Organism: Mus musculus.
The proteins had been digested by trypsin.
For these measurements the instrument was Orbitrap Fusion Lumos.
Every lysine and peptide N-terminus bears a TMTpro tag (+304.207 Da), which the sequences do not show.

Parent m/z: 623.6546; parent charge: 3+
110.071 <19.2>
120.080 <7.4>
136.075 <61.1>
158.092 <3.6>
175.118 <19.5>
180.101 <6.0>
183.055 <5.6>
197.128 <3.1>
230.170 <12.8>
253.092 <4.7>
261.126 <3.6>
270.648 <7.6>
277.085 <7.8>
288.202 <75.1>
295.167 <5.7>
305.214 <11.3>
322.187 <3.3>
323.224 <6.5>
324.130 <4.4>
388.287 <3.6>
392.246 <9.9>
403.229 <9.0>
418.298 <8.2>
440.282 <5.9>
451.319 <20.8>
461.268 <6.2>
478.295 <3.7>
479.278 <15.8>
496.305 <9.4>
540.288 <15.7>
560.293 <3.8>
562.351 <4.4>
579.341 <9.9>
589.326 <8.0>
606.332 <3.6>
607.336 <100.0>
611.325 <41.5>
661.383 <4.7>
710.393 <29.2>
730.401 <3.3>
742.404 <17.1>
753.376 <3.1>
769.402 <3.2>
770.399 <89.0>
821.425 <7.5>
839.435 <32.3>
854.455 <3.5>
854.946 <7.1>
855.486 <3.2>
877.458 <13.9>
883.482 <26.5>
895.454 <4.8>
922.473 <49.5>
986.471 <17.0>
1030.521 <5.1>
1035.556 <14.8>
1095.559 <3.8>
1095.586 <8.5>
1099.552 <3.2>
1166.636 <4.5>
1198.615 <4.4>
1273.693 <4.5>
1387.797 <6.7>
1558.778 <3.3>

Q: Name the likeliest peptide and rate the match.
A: {"SSQYLM[Oxidation]EVAHDLR": 0.99}

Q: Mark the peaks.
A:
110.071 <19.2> [imm H]
120.080 <7.4> [?]
136.075 <61.1> [imm Y]
158.092 <3.6> [y1-NH3]
175.118 <19.5> [y1]
180.101 <6.0> [?]
183.055 <5.6> [?]
197.128 <3.1> [?]
230.170 <12.8> [?]
253.092 <4.7> [internal HD]
261.126 <3.6> [internal LM[Oxidation]]
270.648 <7.6> [y4++]
277.085 <7.8> [internal M[Oxidation]E]
288.202 <75.1> [y2]
295.167 <5.7> [?]
305.214 <11.3> [intact tag]
322.187 <3.3> [?]
323.224 <6.5> [?]
324.130 <4.4> [internal AHD]
388.287 <3.6> [?]
392.246 <9.9> [b1]
403.229 <9.0> [y3]
418.298 <8.2> [?]
440.282 <5.9> [?]
451.319 <20.8> [?]
461.268 <6.2> [b2-H2O]
478.295 <3.7> [?]
479.278 <15.8> [b2]
496.305 <9.4> [?]
540.288 <15.7> [y4]
560.293 <3.8> [?]
562.351 <4.4> [?]
579.341 <9.9> [a3]
589.326 <8.0> [b3-H2O]
606.332 <3.6> [?]
607.336 <100.0> [b3]
611.325 <41.5> [y5]
661.383 <4.7> [?]
710.393 <29.2> [y6]
730.401 <3.3> [?]
742.404 <17.1> [a4]
753.376 <3.1> [b4-NH3]
769.402 <3.2> [?]
770.399 <89.0> [b4]
821.425 <7.5> [y7-H2O]
839.435 <32.3> [y7]
854.455 <3.5> [?]
854.946 <7.1> [?]
855.486 <3.2> [a5]
877.458 <13.9> [?]
883.482 <26.5> [b5]
895.454 <4.8> [?]
922.473 <49.5> [y8-CH4SO]
986.471 <17.0> [y8]
1030.521 <5.1> [b6]
1035.556 <14.8> [y9-CH4SO]
1095.559 <3.8> [b7-CH4SO]
1095.586 <8.5> [?]
1099.552 <3.2> [y9]
1166.636 <4.5> [?]
1198.615 <4.4> [y10-CH4SO]
1273.693 <4.5> [?]
1387.797 <6.7> [?]
1558.778 <3.3> [?]

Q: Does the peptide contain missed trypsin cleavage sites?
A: No missed cleavages.

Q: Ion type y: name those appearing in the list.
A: y1, y2, y3, y4, y5, y6, y7, y8 and y9.

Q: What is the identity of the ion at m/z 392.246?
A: The peak at m/z 392.246 is the ion b1, which here means the first residue (S), charge 1+.

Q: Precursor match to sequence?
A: Taking 623.6547 as the calculated m/z, the error equals -0.2 ppm.